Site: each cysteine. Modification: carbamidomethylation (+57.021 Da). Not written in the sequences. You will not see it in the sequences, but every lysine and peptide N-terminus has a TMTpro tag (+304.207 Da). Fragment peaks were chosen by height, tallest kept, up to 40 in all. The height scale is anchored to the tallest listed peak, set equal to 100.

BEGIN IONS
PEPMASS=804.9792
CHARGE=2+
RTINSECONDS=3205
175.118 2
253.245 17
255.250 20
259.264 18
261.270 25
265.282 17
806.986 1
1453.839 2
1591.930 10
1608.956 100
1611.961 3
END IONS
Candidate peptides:
1. TLKPEEQR, about even
Observed mass: 1607.944 Da
Fragment ions:
* 175.118 = y1
* 1608.956 = p

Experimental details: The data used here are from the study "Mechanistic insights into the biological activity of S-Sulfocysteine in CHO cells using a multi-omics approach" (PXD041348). Species: Cricetulus griseus. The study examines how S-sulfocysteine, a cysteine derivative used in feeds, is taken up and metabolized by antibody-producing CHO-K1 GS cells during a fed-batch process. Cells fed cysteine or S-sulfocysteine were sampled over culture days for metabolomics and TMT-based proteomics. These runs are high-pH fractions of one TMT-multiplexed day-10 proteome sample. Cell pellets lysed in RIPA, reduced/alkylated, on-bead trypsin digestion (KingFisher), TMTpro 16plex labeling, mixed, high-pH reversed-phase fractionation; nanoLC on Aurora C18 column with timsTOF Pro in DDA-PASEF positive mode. Sample conditions: run type: fraction series; strain: CHO-K1 GS; material: cells; extract: tryptic peptides, high pH reversed-phase fraction; fraction: fraction 3. The proteins were cleaved with trypsin. Mass spectrometer used: timsTOF Pro.